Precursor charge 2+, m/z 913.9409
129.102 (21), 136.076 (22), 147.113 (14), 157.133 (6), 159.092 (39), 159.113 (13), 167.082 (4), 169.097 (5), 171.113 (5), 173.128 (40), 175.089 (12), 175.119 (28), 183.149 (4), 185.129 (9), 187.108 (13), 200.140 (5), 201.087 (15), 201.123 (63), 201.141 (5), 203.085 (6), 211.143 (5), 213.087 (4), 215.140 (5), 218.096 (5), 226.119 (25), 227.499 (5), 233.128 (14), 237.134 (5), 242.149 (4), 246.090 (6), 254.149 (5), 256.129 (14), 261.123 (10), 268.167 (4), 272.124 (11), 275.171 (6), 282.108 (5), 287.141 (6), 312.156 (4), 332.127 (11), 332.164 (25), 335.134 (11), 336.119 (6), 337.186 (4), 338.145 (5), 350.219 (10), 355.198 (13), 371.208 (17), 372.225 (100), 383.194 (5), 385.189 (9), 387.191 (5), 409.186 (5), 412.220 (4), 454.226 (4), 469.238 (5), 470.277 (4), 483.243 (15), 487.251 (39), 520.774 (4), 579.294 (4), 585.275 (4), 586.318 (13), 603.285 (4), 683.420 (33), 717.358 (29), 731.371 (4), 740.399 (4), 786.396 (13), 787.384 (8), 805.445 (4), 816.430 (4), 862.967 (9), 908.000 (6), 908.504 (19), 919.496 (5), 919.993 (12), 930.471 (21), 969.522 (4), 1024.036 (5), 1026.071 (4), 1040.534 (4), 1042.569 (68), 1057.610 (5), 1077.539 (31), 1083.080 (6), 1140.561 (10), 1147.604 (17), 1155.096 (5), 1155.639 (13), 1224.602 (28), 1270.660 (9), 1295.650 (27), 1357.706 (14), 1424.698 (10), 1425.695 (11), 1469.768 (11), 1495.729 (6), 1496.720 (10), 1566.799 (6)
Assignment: SLMAEAFFNVMVDPQK
Certainty: almost certain, 99%
Other candidates: none
Mods: none
Chemical formula: C82H127N19O24S2
Matched intensity: 44%
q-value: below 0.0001
Measured neutral mass: 1825.867 Da
Residues whose order the peaks leave open: S1-L2
Matched peaks: 147.11 y1 +K | 275.17 y2 +Q | 372.23 y3 +P | 487.25 y4 +D | 586.32 y5 +V | 717.36 y6 +M | 816.43 y7 +V | 930.47 y8 +N | 1077.54 y9 +F | 1224.60 y10 +F | 1295.65 y11 +A | 1424.70 y12 +E | 1495.73 y13 +A | 201.12 b2 +SL | 332.16 b3 +M | 603.29 b6 +AEA | 129.10 y1-H2O | 355.20 y3-NH3 | 469.24 y4-H2O | 385.19 b4-H2O | 585.28 b6-H2O | 173.13 a2 | 272.12 AEA internal | 312.16 VDP internal | 332.13 MAE internal | 409.19 FFN internal | 1425.70 y12 M+1 | 1496.72 y13 M+1

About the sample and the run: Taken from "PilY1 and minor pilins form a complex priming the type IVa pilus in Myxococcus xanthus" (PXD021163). The sample was prepared from Myxococcus xanthus DK 1622. The sample: strain: DK1622 derivative. Cleaved with trypsin. The mass spectrometer used for acquisition was Q Exactive.